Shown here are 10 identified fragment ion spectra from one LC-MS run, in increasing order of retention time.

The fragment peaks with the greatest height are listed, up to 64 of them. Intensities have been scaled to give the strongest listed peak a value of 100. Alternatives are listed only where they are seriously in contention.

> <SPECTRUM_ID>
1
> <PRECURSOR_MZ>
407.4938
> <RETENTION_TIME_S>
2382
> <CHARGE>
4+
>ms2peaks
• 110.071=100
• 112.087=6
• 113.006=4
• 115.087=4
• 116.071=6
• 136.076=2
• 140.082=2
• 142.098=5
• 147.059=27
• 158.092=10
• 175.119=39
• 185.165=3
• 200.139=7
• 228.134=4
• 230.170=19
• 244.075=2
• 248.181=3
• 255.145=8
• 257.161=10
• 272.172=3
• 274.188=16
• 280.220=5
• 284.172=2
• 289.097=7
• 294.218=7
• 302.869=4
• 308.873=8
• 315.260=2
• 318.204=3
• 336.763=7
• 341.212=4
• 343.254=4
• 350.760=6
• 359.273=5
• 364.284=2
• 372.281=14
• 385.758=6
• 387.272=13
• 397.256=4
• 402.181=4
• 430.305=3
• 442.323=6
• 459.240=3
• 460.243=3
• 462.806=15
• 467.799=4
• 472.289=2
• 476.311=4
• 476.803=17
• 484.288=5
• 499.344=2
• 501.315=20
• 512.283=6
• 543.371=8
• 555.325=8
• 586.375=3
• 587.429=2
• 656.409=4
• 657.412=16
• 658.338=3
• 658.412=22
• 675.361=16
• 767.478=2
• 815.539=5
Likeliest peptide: [+229.1629]-K[+229.1629]LDHC[+71.0371]NIVR (0.90)
Observed mass: 1625.946 Da
Fragment matches: 110.071 = imm(H), 175.119 = y1, 501.315 = y4, 230.170 = intact tag, 476.803 = b4²⁺, 675.361 = y5, 274.188 = y2, 387.272 = y3, 158.092 = y1-NH3, 257.161 = y2-NH3, 200.139 = internal NI-CO, 294.218 = b1²⁺, 289.097 = internal C[+71.0371]N, 112.087 = imm(R-NH3), 350.760 = b2²⁺, 484.288 = y4-NH3, 815.539 = b3, 228.134 = internal NI, 467.799 = b4-H2O²⁺, 402.181 = internal C[+71.0371]NI, 318.204 = b4³⁺, 658.338 = y5-NH3, 587.429 = b1

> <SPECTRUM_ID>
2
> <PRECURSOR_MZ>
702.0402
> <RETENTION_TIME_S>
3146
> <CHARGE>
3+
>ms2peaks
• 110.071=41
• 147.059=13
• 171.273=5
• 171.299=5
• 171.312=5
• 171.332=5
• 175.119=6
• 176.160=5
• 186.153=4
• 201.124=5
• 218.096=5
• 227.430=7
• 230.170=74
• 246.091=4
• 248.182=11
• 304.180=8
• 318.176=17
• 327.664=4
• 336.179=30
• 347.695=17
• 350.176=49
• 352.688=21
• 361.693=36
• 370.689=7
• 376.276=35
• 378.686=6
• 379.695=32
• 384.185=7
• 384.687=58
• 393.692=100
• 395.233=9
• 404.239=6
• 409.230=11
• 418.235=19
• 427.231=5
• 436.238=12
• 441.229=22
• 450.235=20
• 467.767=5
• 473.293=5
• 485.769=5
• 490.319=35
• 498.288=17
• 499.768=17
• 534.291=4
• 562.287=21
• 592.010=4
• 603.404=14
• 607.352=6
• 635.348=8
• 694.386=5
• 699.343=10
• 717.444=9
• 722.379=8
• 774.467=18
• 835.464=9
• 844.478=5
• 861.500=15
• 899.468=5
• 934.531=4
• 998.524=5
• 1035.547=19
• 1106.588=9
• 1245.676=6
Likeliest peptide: [+229.1629]-M[+15.9949]GQHSLVAC[+71.0371]SGNLNK[+229.1629] (0.90)
Source protein: Poly [ADP-ribose] polymerase 2 (PARP2, Q9UGN5) | Observed mass: 2103.099 Da
Fragment matches: 393.692 = b5²⁺, 230.170 = intact tag, 384.687 = b5-H2O²⁺, 350.176 = b4²⁺, 110.071 = imm(H), 376.276 = y1, 490.319 = y2, 441.229 = b6-H2O²⁺, 562.287 = b3, 450.235 = b6²⁺, 1035.547 = y7, 774.467 = y5, 498.288 = b3-CH4SO, 499.768 = b7²⁺, 861.500 = y6, 603.404 = y3, 699.343 = b4, 1106.588 = y8, 717.444 = y4, 835.464 = b6-CH4SO, 722.379 = b5-CH4SO, 635.348 = b4-CH4SO, 899.468 = b6, 473.293 = y2-NH3, 218.096 = internal AC[+71.0371]-CO, 844.478 = y6-NH3, 201.124 = internal SL, 694.386 = y11-H2O²⁺, 998.524 = b7, 934.531 = b7-CH4SO, 246.091 = internal AC[+71.0371], 534.291 = a3

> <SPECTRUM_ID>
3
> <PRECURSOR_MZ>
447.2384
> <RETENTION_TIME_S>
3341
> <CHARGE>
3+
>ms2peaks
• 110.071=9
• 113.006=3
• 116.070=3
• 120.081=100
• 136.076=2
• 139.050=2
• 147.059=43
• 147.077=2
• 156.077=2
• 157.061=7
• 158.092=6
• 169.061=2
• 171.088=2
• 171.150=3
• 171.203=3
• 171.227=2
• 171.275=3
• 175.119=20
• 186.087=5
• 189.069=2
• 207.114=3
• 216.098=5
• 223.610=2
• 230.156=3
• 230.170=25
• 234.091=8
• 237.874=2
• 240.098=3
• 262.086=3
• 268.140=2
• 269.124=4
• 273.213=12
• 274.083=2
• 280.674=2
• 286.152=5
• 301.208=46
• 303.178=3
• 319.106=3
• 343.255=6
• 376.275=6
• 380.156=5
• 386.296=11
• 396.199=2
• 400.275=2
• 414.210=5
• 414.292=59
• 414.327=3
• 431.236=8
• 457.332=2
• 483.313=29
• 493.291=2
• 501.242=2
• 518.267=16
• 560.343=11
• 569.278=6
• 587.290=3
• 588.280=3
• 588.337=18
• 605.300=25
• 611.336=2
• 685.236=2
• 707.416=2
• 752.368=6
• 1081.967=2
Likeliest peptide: [+229.1629]-ALC[+71.0371]FSSQQR (0.90)
Source protein: Islet cell autoantigen 1 (ICA1, Q05084) | Observed mass: 1338.693 Da
Fragment matches: 120.081 = imm(F), 414.292 = b2, 301.208 = b1, 230.170 = intact tag, 605.300 = y5, 175.119 = y1, 588.337 = b3, 518.267 = y4, 273.213 = a1, 560.343 = a3, 386.296 = a2, 431.236 = y3, 158.092 = y1-NH3, 752.368 = y6, 286.152 = y2-NH3, 414.210 = y3-NH3, 216.098 = internal SQ, 303.178 = y2, 587.290 = y5-H2O, 501.242 = y4-NH3

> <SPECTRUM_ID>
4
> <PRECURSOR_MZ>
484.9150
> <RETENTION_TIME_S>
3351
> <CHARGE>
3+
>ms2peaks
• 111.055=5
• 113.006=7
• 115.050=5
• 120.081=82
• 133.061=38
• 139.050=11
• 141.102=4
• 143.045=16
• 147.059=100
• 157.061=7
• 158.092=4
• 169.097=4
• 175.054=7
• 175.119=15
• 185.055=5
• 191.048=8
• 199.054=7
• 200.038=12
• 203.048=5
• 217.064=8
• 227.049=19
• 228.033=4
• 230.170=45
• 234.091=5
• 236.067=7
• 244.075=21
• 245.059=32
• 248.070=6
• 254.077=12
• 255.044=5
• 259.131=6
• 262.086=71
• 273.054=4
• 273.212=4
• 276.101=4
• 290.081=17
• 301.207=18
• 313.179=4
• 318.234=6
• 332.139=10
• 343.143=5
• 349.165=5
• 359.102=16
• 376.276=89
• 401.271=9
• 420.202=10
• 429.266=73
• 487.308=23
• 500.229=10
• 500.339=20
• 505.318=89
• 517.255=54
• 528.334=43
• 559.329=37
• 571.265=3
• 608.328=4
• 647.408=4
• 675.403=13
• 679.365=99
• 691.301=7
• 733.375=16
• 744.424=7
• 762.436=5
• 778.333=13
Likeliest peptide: [+229.1629]-AQVFSC[+71.0371]PAC[+71.0371]R (0.90)
Observed mass: 1451.723 Da
Fragment matches: 120.081 = imm(F), 429.266 = b2, 517.255 = y4, 230.170 = intact tag, 528.334 = b3, 500.339 = a3, 301.207 = b1, 175.119 = y1, 675.403 = b4, 778.333 = y6, 420.202 = y3, 500.229 = y4-NH3, 332.139 = y2-NH3, 401.271 = a2, 744.424 = b5-H2O, 691.301 = y5, 259.131 = y4²⁺, 343.143 = internal C[+71.0371]PA, 762.436 = b5, 349.165 = y2, 158.092 = y1-NH3, 273.212 = a1, 647.408 = a4

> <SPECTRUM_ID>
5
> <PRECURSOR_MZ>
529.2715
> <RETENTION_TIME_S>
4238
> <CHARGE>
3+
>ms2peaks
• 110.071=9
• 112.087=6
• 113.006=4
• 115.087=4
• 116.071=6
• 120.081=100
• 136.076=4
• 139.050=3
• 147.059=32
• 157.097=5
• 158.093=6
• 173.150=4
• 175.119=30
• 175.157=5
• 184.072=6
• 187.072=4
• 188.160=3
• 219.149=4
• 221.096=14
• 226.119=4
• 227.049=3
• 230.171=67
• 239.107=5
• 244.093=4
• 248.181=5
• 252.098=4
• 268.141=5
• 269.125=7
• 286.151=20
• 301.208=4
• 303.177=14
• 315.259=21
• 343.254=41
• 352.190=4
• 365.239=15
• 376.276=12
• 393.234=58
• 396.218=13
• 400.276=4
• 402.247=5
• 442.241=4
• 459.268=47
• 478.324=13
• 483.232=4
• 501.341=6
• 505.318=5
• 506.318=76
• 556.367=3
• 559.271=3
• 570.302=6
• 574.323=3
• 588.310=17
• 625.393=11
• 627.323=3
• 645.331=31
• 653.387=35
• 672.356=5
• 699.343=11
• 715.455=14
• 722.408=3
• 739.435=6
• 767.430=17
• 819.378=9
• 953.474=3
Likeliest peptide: [+229.1629]-YLFNC[+71.0371]GEGVQR (0.90)
Source protein: Zinc phosphodiesterase ELAC protein 2 (ELAC2, Q9BQ52) | Observed mass: 1584.793 Da
Fragment matches: 120.081 = imm(F), 506.318 = b2, 230.171 = intact tag, 393.234 = b1, 459.268 = y4, 653.387 = b3, 645.331 = y6, 175.119 = y1, 286.151 = y2-NH3, 767.430 = b4, 588.310 = y5, 365.239 = a1, 303.177 = y2, 478.324 = a2, 625.393 = a3, 819.378 = y7, 739.435 = a4, 570.302 = y5-H2O, 158.093 = y1-NH3, 112.087 = imm(R-NH3), 402.247 = y3, 157.097 = internal GV, 244.093 = internal GEG, 442.241 = y4-NH3, 136.076 = imm(Y), 187.072 = internal GE, 627.323 = y6-H2O

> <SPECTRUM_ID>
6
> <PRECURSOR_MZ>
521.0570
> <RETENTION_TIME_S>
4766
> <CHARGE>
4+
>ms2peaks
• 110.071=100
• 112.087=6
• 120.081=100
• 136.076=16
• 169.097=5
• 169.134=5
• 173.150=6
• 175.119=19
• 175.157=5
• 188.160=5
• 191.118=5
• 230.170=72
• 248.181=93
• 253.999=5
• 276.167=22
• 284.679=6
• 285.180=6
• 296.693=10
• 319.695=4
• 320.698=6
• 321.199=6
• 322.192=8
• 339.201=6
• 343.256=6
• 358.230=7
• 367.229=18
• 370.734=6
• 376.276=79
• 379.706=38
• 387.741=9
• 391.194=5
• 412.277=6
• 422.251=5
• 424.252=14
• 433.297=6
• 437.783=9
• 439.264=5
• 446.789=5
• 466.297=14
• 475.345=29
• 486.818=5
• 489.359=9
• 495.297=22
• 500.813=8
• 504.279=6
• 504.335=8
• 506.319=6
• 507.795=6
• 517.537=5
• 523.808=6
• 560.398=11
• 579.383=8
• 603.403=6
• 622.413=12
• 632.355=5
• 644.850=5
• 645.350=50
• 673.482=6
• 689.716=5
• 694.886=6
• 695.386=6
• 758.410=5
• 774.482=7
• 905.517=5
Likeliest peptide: [+229.1629]-C[+71.0371]LK[+229.1629]DGAGDVAFVK[+229.1629] (0.90)
Source protein: Serotransferrin (TF, P02787) | Observed mass: 2080.199 Da
Fragment matches: 120.081 = imm(F), 376.276 = y1, 230.170 = intact tag, 645.350 = b8²⁺, 475.345 = y2, 495.297 = b4²⁺, 622.413 = y3, 437.783 = b3²⁺, 695.386 = b9²⁺ M+1, 523.808 = b5²⁺, 694.886 = b9²⁺

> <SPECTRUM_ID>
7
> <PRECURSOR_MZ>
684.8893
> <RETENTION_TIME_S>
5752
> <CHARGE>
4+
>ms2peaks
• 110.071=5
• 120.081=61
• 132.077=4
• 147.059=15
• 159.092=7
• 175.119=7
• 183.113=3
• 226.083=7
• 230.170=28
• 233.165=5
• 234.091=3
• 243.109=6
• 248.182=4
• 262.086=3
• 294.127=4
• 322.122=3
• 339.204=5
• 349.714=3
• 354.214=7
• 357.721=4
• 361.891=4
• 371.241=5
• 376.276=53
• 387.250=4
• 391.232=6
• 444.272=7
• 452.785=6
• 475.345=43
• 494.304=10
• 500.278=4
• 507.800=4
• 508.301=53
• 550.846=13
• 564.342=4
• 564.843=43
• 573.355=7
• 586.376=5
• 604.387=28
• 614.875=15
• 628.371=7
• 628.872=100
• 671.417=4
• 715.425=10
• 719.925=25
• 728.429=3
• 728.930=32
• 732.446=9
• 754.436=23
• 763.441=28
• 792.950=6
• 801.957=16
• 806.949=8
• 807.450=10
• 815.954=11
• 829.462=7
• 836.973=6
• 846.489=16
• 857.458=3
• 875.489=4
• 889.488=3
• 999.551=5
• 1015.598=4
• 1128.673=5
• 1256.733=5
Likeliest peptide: [+229.1629]-GK[+229.1629]ENQLQLSC[+71.0371]FINQEVK[+229.1629] (0.90)
Source protein: Ubiquitin carboxyl-terminal hydrolase 14 (USP14, P54578) | Observed mass: 2735.528 Da
Fragment matches: 628.872 = b7²⁺, 120.081 = imm(F), 376.276 = y1, 508.301 = b5²⁺, 564.843 = b6²⁺, 475.345 = y2, 728.930 = b9²⁺, 230.170 = intact tag, 604.387 = y3, 719.925 = b9-H2O²⁺, 846.489 = y5, 815.954 = b10²⁺, 715.425 = y4-NH3, 807.450 = b10-H2O²⁺ M+1, 732.446 = y4, 806.949 = b10-H2O²⁺, 829.462 = y5-NH3, 444.272 = b4²⁺, 243.109 = internal NQ, 1128.673 = b6, 586.376 = y3-H2O, 1256.733 = b7, 294.127 = internal C[+71.0371]F-CO, 357.721 = y4-H2O²⁺, 1015.598 = b5, 387.250 = b3²⁺, 234.091 = internal SC[+71.0371]-CO, 262.086 = internal SC[+71.0371], 889.488 = b11²⁺, 322.122 = internal C[+71.0371]F

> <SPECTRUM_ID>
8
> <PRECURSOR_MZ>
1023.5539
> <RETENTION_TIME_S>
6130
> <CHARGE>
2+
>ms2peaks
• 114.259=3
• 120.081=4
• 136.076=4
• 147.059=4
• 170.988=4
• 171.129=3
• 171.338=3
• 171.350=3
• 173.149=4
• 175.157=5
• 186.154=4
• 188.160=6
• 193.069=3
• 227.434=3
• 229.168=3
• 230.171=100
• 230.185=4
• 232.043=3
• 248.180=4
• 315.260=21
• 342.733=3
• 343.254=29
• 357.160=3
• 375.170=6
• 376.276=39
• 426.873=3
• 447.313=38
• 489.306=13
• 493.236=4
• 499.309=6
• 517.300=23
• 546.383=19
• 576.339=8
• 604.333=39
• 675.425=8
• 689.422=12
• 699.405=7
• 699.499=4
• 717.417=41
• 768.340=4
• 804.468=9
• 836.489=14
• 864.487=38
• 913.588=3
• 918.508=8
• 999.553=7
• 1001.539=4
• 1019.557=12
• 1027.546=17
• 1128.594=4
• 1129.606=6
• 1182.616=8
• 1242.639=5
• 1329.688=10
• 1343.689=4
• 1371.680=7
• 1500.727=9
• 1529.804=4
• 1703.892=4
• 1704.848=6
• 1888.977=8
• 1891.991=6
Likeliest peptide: [+229.1629]-LC[+71.0371]SLFYTNEEVAK[+229.1629] (0.90)
Source protein: Matrin-3 (MATR3, P43243) | Observed mass: 2045.093 Da
Fragment matches: 230.171 = intact tag, 717.417 = b4, 376.276 = y1, 604.333 = b3, 864.487 = b5, 447.313 = y2, 343.254 = b1, 517.300 = b2, 315.260 = a1, 546.383 = y3, 1027.546 = b6, 836.489 = a5, 489.306 = a2, 1019.557 = y7, 689.422 = a4, 1329.688 = y9, 804.468 = y5, 1500.727 = b10, 1182.616 = y8, 576.339 = a3, 918.508 = y6, 675.425 = y4, 1371.680 = b9, 999.553 = a6, 699.405 = b4-H2O, 375.170 = internal C[+71.0371]SL, 1129.606 = b7 M+1, 1242.639 = b8, 1128.594 = b7, 1343.689 = a9, 1001.539 = y7-H2O, 1529.804 = y11, 136.076 = imm(Y), 120.081 = imm(F), 357.160 = internal C[+71.0371]SL-H2O

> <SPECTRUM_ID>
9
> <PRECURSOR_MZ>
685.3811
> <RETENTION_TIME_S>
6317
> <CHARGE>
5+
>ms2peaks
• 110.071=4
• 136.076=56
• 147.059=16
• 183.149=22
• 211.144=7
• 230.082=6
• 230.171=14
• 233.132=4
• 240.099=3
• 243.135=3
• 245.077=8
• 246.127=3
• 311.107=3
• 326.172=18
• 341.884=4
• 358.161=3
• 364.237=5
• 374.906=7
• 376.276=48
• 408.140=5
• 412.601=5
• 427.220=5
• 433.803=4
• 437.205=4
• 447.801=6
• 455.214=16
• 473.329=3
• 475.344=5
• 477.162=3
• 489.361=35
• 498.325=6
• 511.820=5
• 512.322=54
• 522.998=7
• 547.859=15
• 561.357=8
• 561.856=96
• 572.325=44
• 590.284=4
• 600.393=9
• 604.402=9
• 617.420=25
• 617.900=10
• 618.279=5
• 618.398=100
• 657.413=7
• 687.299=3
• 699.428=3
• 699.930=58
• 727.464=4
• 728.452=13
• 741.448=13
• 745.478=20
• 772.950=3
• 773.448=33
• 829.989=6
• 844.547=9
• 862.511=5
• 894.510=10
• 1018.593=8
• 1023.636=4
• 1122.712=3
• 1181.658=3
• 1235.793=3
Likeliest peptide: [+229.1629]-K[+229.1629]HGLEVIYM[+15.9949]IEPIDEYC[+71.0371]VQQLK[+229.1629] (0.90)
Source protein: Heat shock protein HSP 90-alpha (HSP90AA1, P07900) | Observed mass: 3421.869 Da
Fragment matches: 618.398 = b7²⁺, 561.856 = b6²⁺, 699.930 = b8²⁺, 136.076 = imm(Y), 512.322 = b5²⁺, 376.276 = y1, 489.361 = y2, 773.448 = b9²⁺, 617.420 = y3, 183.149 = internal PI-CO, 745.478 = y4, 326.172 = internal PID, 455.214 = internal EPID, 230.171 = intact tag, 728.452 = y4-NH3, 894.510 = b11²⁺, 844.547 = y5, 600.393 = y3-NH3, 245.077 = internal DE, 1018.593 = y6, 211.144 = internal PI, 374.906 = b6³⁺, 447.801 = b4²⁺, 829.989 = b10²⁺, 618.279 = internal PIDEY, 412.601 = b7³⁺, 408.140 = internal DEY, 341.884 = b5³⁺, 110.071 = imm(H), 727.464 = y4-H2O, 1023.636 = b5, 311.107 = internal YM[+15.9949], 1122.712 = b6, 1181.658 = y7, 1235.793 = b7, 243.135 = internal LE, 358.161 = internal IDE

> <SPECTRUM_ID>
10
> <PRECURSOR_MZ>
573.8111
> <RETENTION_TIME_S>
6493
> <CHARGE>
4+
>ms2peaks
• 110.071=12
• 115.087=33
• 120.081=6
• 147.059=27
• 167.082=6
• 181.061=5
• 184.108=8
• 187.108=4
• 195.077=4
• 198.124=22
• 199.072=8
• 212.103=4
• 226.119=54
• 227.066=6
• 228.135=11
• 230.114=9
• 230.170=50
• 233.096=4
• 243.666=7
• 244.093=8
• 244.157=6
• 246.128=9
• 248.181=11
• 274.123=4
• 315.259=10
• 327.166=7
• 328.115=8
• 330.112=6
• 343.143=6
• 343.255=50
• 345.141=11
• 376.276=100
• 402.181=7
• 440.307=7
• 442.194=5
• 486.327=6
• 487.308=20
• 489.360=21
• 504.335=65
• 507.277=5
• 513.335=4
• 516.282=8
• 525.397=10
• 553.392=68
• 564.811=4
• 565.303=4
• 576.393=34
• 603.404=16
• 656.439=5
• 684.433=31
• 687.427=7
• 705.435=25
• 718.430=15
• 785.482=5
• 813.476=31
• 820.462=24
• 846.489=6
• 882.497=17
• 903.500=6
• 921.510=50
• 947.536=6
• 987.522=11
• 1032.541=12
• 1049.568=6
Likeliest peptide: [+229.1629]-LPLMEC[+71.0371]VQMTQDVQK[+229.1629] (0.90)
Source protein: ATP-dependent 6-phosphofructokinase, platelet type (PFKP, Q01813) | Observed mass: 2291.215 Da
Fragment matches: 376.276 = y1, 553.392 = b3, 504.335 = y2, 230.170 = intact tag, 343.255 = b1, 684.433 = b4, 813.476 = b5, 487.308 = y2-NH3, 603.404 = y3, 718.430 = y4, 345.141 = internal TQD, 228.135 = internal VQ, 987.522 = b6, 315.259 = a1, 525.397 = a3, 230.114 = internal TQ, 246.128 = internal C[+71.0371]V-CO, 244.093 = internal QD, 440.307 = b2, 402.181 = internal C[+71.0371]VQ, 486.327 = y2-H2O, 846.489 = y5, 947.536 = y6, 244.157 = y2-NH3²⁺, 785.482 = a5, 656.439 = a4, 233.096 = internal MT, 274.123 = internal C[+71.0371]V, 212.103 = internal TQ-H2O

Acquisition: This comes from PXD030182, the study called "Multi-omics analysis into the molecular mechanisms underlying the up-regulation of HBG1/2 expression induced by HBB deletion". The sample comes from Homo sapiens. The study asks how homozygous knockout of HBB in the human erythroid progenitor cell line HUDEP2 leads to up-regulation of HBG1/2 (fetal globin). Wild-type and HBB-knockout cells (three biological replicates each) were compared by ATAC-seq, RNA-seq, TMT-labelled proteomics and TiO2-enriched phosphoproteomics. Protease used: trypsin. Instrument used: LTQ Orbitrap. Fragmentation used: HCD.